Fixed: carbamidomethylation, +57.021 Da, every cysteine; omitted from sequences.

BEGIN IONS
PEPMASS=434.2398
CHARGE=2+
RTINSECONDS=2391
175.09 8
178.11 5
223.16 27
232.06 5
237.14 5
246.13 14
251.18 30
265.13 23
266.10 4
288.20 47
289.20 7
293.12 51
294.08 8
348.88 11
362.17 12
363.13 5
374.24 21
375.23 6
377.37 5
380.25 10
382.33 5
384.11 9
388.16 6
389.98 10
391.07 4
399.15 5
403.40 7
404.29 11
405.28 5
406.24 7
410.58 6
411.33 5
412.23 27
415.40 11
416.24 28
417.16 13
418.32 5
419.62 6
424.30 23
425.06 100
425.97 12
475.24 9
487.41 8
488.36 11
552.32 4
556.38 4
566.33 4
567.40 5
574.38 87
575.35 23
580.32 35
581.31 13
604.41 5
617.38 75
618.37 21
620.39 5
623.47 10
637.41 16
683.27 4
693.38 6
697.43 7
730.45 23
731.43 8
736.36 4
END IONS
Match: HIEAEIR
Probability correct: 98%
PTMs: none
Molecular formula: C37H62N12O12
Theoretical neutral mass: 866.4610 Da
Precursor mass error: +4.6 ppm
Matched intensity: 43%
Protein's organism: Myxococcus xanthus
Observed mass: 866.465 Da
Assignments: y1 +R = 175.09, y2 +I = 288.20, y4 +AE = 488.36, y5 +E = 617.38, y6 +I = 730.45, b2 +HI = 251.18, b3 +E = 380.25, b5 +AE = 580.32, b6 +I = 693.38, b3-H2O = 362.17, a2 = 223.16, a5 = 552.32, parent-H2O++ = 425.06, b5 isotope = 581.31, y5 isotope = 618.37, y6 isotope = 731.43

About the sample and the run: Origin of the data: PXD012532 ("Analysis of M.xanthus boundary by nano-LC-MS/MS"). The material is from Myxococcus xanthus DK 1622. Sample conditions: strain: DK1622; material: colony cells from interaction zone; medium: CTT agar (1.5%); pairing: wild type with wild type (non-boundary); genotype: wild type. Proteolysis was carried out with trypsin. The peptide ions were fragmented by CID; the mass spectrometer was LTQ Orbitrap Velos. Expect fragment mass errors of up to 0.5 m/z.